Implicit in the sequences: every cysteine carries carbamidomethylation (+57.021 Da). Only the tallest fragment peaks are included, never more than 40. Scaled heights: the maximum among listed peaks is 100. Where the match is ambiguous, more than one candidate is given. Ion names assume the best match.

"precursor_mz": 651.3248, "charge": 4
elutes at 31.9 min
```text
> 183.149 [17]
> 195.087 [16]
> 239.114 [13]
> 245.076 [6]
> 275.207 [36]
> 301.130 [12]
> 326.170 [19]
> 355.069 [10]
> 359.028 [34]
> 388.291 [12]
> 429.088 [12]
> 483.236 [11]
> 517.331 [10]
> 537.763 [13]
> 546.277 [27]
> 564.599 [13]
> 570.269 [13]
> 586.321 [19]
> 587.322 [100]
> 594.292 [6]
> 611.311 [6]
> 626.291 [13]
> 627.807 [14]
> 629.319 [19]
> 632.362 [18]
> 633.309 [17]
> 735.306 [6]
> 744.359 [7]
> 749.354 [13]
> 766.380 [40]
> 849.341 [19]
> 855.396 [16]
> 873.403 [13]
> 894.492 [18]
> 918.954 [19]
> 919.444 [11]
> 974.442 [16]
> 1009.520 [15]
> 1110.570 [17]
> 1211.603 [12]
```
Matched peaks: 239.11 is TH internal, 245.08 is DE internal, 275.21 is y2, 301.13 is YH internal, 326.17 is PID internal, 388.29 is y3, 517.33 is y4, 537.76 is b10-17^2+, 546.28 is b10^2+, 570.27 is b15^3+, 611.31 is b6-18, 626.29 is PIDYH internal, 627.81 is b11^2+, 629.32 is b6, 632.36 is y5, 749.35 is b7-17, 766.38 is b7, 894.49 is y7, 918.95 is y15^2+, 1009.52 is y8, 1110.57 is y9, 1211.60 is y10
ID: KENGVTHPIDYHTTDYVDEIKK [near certain]
Molecular formula: C115H176N30O39
Theoretical neutral mass: 2601.2711 Da
Precursor error: -0.4 ppm
Source protein: Synaptic vesicle membrane protein VAT-1 homolog (VAT1, Q99536)
Protein positions: 230-251
Species: Homo sapiens
Measured neutral mass: 2601.270 Da
Residues the ladder does not order: K1-T6, P8-D10, Y16-V17

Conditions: The sample was sourced from Homo sapiens. Experimental condition: clinical group: rheumatoid arthritis; material: CD14+ monocytes; treatment: tocilizumab; time: 4 months; method: LC-MS/MS Q Exactive. Fragmentation was done with HCD.